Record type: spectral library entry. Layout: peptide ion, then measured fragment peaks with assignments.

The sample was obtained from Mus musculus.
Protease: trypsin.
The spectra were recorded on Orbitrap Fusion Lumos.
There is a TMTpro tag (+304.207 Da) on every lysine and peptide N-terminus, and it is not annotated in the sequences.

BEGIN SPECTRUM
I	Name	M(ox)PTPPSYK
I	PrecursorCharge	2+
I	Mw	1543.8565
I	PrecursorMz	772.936
Mass & Height & Ion \\
181.096 & 30 &  \\
230.169 & 111 &  \\
233.179 & 62 &  \\
262.150 & 19 &  \\
276.215 & 32 &  \\
305.213 & 167 & cleaved tag \\
344.261 & 22 &  \\
360.256 & 127 &  \\
361.226 & 24 &  \\
388.250 & 324 &  \\
388.286 & 20 &  \\
399.736 & 21 & y4++ \\
451.319 & 199 & y1 \\
452.248 & 322 & b1 \\
542.324 & 35 &  \\
558.355 & 64 &  \\
568.340 & 26 &  \\
586.350 & 207 & b3-CH4SO \\
614.382 & 93 & y2 \\
622.352 & 40 & a3 \\
625.382 & 22 &  \\
650.348 & 106 & b3 \\
666.355 & 21 &  \\
701.413 & 105 & y3 \\
734.382 & 36 &  \\
738.391 & 33 &  \\
798.466 & 197 & y4 \\
877.508 & 22 & y5-H2O \\
895.518 & 999 & y5 \\
938.500 & 20 &  \\
996.566 & 39 & y6 \\
1049.594 & 21 &  \\
1091.599 & 32 &  \\
1093.616 & 191 & y7 \\
1176.656 & 24 &  \\
1251.703 & 24 &  \\
1319.725 & 61 &  \\
1320.725 & 154 &  \\
1384.727 & 34 &  \\
1480.863 & 341 &  \\
END SPECTRUM
Assignment confidence: firm, 99%